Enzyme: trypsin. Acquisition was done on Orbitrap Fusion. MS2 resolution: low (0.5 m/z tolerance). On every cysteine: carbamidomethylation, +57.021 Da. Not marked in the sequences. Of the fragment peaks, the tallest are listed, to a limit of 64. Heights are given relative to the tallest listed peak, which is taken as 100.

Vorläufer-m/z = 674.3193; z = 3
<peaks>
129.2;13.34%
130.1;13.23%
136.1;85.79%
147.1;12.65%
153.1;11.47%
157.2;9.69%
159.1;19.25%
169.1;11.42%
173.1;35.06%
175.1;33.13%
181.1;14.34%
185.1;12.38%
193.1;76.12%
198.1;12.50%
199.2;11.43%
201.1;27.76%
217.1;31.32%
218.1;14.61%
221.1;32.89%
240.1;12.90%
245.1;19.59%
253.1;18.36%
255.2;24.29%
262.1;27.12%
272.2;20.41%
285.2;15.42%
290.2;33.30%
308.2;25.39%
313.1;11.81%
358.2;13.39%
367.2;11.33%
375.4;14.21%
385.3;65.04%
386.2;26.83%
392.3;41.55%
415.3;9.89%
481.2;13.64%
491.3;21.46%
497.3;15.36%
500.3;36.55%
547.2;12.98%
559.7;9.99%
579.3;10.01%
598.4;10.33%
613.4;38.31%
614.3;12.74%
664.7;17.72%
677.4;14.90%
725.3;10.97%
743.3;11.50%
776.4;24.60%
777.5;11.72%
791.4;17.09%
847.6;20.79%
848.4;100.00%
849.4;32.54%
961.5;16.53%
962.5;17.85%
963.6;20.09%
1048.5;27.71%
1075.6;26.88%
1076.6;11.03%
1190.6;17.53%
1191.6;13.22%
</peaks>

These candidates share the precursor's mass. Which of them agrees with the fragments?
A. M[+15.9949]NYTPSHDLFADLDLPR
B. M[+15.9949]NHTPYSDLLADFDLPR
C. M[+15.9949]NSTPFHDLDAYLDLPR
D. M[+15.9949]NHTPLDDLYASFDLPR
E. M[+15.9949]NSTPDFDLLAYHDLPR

M[+15.9949]NSTPFHDLDAYLDLPR, candidate C. Matches among the b and y ions: 11 for A, 10 for B, 14 for C, 8 for D and 7 for E.

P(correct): 0.99
Ion assignments: 136.1 imm Y; 193.1 y3++; 385.3 y3; 613.4 y5; 500.3 y4; 175.1 y1; 262.1 b2; 1075.6 y9; 776.4 y6; 255.2 y2-NH3; 847.6 y7; 272.2 y2; 245.1 b2-NH3; 962.5 y8; 664.7 y11++; 1190.6 y10; 1191.6 y10 iso1; 547.2 b5; 614.3 y5 iso1; 777.5 y6 iso1; 367.2 y3-H2O; 1076.6 y9 iso1; 157.2 y1-H2O